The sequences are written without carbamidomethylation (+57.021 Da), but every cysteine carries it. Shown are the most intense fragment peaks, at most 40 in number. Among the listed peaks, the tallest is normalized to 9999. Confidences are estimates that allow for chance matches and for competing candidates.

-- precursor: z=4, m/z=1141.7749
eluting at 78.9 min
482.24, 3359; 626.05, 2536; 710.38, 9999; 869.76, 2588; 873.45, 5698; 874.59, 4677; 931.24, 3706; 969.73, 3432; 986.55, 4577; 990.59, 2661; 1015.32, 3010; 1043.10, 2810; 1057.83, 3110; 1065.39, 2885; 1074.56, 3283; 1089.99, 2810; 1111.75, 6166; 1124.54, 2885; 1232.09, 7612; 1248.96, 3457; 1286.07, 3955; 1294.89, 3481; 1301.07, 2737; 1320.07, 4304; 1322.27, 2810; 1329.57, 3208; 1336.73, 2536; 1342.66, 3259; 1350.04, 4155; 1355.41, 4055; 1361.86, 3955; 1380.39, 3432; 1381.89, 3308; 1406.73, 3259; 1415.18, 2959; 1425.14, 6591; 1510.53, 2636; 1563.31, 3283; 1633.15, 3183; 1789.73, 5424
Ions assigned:
y3 482.24
y5 710.38
y6 873.45
y7 986.55
y8 1057.83
b9 990.59
b24++ 1329.57
b32++ 1789.73
y26-H2O+++ 1043.10
Likeliest peptide: VSDTVVEPYNTTLSVHQLVENSDESMCIDNEALYDICFR with an M+1 precursor - 0.30; VSDTVVEPYNTTLSVHQLVEN[+0.9840]SDESMCIDNEALYDICFR - 0.10; VSDTVVEPYN[+0.9840]TTLSVHQLVENSDESMCIDNEALYDICFR - 0.10
Measured neutral mass: 4563.070 Da (M+1 peak)

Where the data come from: The sample was sourced from Trypanosoma brucei brucei TREU927. Experimental condition: strain: TREU927; material: affinity-purified mitoribosomal small subunit assembly intermediate. enzyme=trypsin. The mass spectrometer used for acquisition was LTQ Orbitrap Elite. Low-resolution MS/MS; allow 0.5 m/z on fragment masses.